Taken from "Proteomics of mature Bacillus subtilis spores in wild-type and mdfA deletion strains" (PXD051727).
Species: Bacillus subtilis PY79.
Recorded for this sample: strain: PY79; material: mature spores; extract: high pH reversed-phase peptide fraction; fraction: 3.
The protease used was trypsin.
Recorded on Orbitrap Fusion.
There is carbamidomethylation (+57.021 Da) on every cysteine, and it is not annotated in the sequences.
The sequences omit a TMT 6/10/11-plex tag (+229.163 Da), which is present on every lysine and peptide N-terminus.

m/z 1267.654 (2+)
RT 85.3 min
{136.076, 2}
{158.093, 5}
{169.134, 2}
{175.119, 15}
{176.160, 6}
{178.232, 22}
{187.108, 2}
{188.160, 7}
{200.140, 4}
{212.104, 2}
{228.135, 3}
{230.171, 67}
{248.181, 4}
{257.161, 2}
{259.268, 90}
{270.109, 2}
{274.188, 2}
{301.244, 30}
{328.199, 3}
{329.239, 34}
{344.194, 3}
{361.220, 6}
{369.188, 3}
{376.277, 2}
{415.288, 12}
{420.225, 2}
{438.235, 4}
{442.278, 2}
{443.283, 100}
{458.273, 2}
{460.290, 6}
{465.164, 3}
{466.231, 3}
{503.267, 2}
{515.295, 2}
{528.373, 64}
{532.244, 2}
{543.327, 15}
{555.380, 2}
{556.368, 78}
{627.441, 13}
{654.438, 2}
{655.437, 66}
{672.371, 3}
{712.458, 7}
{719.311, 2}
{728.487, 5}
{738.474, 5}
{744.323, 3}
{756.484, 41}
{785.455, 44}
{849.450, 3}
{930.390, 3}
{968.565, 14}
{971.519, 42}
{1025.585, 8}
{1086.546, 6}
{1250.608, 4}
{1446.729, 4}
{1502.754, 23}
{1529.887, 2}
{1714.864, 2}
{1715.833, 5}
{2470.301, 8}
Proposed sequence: VNIVTPDGPVYDADIEM(ox)VSVR [99%]
Mods: oxidation on M17
Elemental formula: C108[13C]4H181N26[15N]O37S
Calculated monoisotopic mass: 2533.2937 Da
Protein match: ATP synthase epsilon chain (atpC, P37812)
Residues: 6-26
Taxon: Bacillus subtilis
Explained peaks:
{136.076, 2} = immonium Y
{158.093, 5} = y1-NH3
{169.134, 2} = ?
{175.119, 15} = y1
{176.160, 6} = ?
{178.232, 22} = ?
{187.108, 2} = internal VS
{188.160, 7} = ?
{200.140, 4} = internal NI-CO
{212.104, 2} = ?
{228.135, 3} = internal NI
{230.171, 67} = whole tag
{248.181, 4} = ?
{257.161, 2} = y2-NH3
{259.268, 90} = ?
{270.109, 2} = internal PDG
{274.188, 2} = y2
{301.244, 30} = a1
{328.199, 3} = ?
{329.239, 34} = b1
{344.194, 3} = y3-NH3
{361.220, 6} = y3
{369.188, 3} = ?
{376.277, 2} = ?
{415.288, 12} = a2
{420.225, 2} = ?
{438.235, 4} = ?
{442.278, 2} = y4-H2O
{443.283, 100} = b2
{458.273, 2} = ?
{460.290, 6} = y4
{465.164, 3} = internal YDAD
{466.231, 3} = internal PDGPV
{503.267, 2} = ?
{515.295, 2} = ?
{528.373, 64} = a3
{532.244, 2} = ?
{543.327, 15} = y5-CH4SO
{555.380, 2} = ?
{556.368, 78} = b3
{627.441, 13} = a4
{654.438, 2} = ?
{655.437, 66} = b4
{672.371, 3} = y6-CH4SO
{712.458, 7} = ?
{719.311, 2} = ?
{728.487, 5} = a5
{738.474, 5} = b5-H2O
{744.323, 3} = ?
{756.484, 41} = b5
{785.455, 44} = y7-CH4SO
{849.450, 3} = y7
{930.390, 3} = ?
{968.565, 14} = b7
{971.519, 42} = y9-CH4SO
{1025.585, 8} = b8
{1086.546, 6} = y10-CH4SO
{1250.608, 4} = ?
{1446.729, 4} = ?
{1502.754, 23} = y14-CH4SO
{1529.887, 2} = ?
{1714.864, 2} = ?
{1715.833, 5} = ?
{2470.301, 8} = ?